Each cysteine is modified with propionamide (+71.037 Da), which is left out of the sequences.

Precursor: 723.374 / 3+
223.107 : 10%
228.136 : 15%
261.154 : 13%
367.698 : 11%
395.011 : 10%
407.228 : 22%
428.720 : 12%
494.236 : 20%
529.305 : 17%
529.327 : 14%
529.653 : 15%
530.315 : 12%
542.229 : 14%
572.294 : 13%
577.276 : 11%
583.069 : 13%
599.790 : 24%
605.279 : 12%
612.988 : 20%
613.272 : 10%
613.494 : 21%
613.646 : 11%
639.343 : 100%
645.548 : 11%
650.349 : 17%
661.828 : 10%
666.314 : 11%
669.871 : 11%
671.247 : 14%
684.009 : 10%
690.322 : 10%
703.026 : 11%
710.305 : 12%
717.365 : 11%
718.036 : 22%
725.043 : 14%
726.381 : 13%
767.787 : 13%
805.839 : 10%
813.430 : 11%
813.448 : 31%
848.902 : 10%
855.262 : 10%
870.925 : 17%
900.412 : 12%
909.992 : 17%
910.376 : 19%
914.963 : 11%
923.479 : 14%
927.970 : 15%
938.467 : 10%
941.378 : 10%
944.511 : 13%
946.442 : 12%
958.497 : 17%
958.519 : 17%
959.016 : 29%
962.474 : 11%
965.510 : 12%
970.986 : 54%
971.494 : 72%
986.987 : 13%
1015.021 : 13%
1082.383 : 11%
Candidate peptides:
- NLSLS[Formyl]GHVGFDSLPDQLVNK 0.25
- NLSLSGHVGFDS[Formyl]LPDQLVNK 0.10
The fragments leave the site open.
Measured neutral mass: 2167.100 Da
Peaks accounted for for the leading candidate:
* 261.154 = y2
* 813.448 = y7
* 407.228 = y7(2+)
* 813.430 = y15(2+)
* 870.925 = y16(2+)
* 970.986 = y18(2+)
* 228.136 = b2
* 962.474 = y18-NH3(2+)
* 613.272 = b12-NH3(2+)
* 717.365 = parent-H2O(3+)
* 971.494 = y18(2+) isotope

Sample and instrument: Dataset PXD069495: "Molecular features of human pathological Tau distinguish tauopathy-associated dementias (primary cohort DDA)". Material from Homo sapiens was analysed. Recorded for this sample: material: cerebral cortex; clinical group: chronic traumatic encephalopathy; extract: sarkosyl-insoluble fraction. The peptides come from proteins digested with trypsin. These spectra were measured on timsTOF Pro.